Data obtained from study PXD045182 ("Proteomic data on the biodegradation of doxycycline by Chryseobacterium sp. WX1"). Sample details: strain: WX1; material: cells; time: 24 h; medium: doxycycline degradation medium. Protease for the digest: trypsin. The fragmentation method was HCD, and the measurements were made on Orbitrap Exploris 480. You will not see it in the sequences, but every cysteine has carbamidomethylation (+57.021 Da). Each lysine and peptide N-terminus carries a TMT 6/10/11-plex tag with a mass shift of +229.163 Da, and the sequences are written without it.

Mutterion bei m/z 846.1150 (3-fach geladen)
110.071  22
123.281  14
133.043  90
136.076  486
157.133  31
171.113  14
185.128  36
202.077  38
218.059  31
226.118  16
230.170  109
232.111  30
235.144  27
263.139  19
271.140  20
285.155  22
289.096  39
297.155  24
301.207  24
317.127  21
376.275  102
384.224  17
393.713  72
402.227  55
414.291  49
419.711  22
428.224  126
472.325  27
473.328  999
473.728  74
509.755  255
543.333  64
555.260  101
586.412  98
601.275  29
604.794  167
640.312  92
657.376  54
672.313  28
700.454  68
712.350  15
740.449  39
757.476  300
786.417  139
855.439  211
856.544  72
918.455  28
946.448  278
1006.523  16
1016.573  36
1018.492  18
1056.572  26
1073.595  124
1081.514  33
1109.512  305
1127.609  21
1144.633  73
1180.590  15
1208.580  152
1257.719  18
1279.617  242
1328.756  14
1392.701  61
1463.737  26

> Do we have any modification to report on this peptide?
No, none to report.

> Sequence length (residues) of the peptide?
It has 19 residues.

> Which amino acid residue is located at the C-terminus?
Lysine, K.

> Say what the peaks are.
  473.33 y2
  136.08 imm Y
  1109.51 b7
  757.48 y5
  946.45 b6
  1279.62 b9
  1208.58 b8
  786.42 b5
  1073.60 y8
  230.17 whole tag
  376.28 y1
  586.41 y3
  133.04 imm C(cam)
  1144.63 y9
  856.54 y6
  700.45 y4
  543.33 b3
  1392.70 b10
  657.38 b4
  414.29 b2
  740.45 y5-NH3
  289.10 internal-AGC
  185.13 internal-AI
  1016.57 y7
  1081.51 a7
  218.06 internal-GC
  157.13 internal-AI-CO
  918.46 a6
  235.14 internal-YV-CO
  1056.57 y8-NH3
  1463.74 b11
  301.21 b1
  285.16 internal-GNL
  1127.61 y9-NH3
  317.13 internal-GCV
  271.14 internal-VGN
  263.14 internal-YV
  1257.72 y10
  384.22 internal-VGNL
  1180.59 a8
  1328.76 y11
  171.11 internal-VA

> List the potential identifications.
AIENECYVAIAGCVGNLPK
Assignment confidence: high, 99%